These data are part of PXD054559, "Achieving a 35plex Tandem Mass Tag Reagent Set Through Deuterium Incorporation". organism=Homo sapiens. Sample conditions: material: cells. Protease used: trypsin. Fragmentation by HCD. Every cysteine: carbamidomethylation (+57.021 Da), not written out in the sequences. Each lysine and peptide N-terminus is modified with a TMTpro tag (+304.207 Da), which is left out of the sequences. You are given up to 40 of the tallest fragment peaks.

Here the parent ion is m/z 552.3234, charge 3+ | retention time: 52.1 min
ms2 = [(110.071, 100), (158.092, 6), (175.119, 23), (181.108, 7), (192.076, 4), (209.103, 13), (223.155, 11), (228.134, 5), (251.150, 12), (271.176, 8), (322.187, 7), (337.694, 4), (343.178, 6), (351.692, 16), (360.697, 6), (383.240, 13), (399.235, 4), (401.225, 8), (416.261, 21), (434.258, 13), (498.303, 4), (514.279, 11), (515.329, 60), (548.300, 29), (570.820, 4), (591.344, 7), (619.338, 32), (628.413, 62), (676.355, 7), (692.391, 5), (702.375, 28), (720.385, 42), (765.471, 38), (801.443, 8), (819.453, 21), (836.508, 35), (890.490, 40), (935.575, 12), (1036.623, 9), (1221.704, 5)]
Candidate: ENATVAHLVGALR (confidence 0.99)
Monoisotopic mass: 1653.9487 Da; Precursor error: -0.2 ppm; Explained intensity: 93%; Cleavages seen: 10 of 12; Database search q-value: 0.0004; Taxon: Homo sapiens
Peak identities:
m/z 175.119: y_1
m/z 416.261: y_4
m/z 515.329: y_5
m/z 628.413: y_6
m/z 765.471: y_7
m/z 383.240: y_7²⁺
m/z 836.508: y_8
m/z 935.575: y_9
m/z 1036.623: y_10
m/z 1221.704: y_12
m/z 434.258: b_1
m/z 548.300: b_2
m/z 619.338: b_3
m/z 720.385: b_4
m/z 819.453: b_5
m/z 890.490: b_6
m/z 514.279: b_7²⁺
m/z 570.820: b_8²⁺
m/z 158.092: y_1-NH3
m/z 271.176: y_2-NH3
m/z 399.235: y_4-NH3
m/z 498.303: y_5-NH3
m/z 702.375: b_4-H2O
m/z 801.443: b_5-H2O
m/z 591.344: a_3
m/z 692.391: a_4
m/z 181.108: int(AH-CO)
m/z 209.103: int(AH)
m/z 223.155: int(HL-CO)
m/z 228.134: int(VGA)
m/z 251.150: int(HL)
m/z 322.187: int(AHL)
m/z 110.071: H immonium